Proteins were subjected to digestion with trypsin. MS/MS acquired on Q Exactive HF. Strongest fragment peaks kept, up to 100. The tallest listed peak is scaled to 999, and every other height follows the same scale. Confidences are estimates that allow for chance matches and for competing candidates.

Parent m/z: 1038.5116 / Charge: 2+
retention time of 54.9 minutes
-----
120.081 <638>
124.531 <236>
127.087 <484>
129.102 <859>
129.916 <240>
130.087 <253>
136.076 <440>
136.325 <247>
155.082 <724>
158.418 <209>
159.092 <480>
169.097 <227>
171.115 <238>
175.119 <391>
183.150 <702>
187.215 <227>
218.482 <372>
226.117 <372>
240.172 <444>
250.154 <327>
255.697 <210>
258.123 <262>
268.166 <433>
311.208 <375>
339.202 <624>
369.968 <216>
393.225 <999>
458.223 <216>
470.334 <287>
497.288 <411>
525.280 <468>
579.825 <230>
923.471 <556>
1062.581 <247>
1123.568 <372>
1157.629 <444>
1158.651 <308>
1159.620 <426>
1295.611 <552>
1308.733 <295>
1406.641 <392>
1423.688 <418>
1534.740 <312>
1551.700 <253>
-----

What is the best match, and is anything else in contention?
GPIAWQQGDTVSQTVDAFR (0.99)

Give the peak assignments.
120.081	Imm-F
127.087	a2
155.082	b2
159.092	Imm-W
175.119	y1
240.172	a3
250.154	b3-H2O
258.123	int(AW)
268.166	b3
311.208	a4
339.202	b4
393.225	y3
497.288	a5
525.280	b5
923.471	y8
1123.568	y10
1295.611	y12
1406.641	y13-NH3
1423.688	y13
1534.740	y14-NH3

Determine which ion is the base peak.
Peak m/z 393.225 -> y3: the last 3 residues (AFR), charge 1+.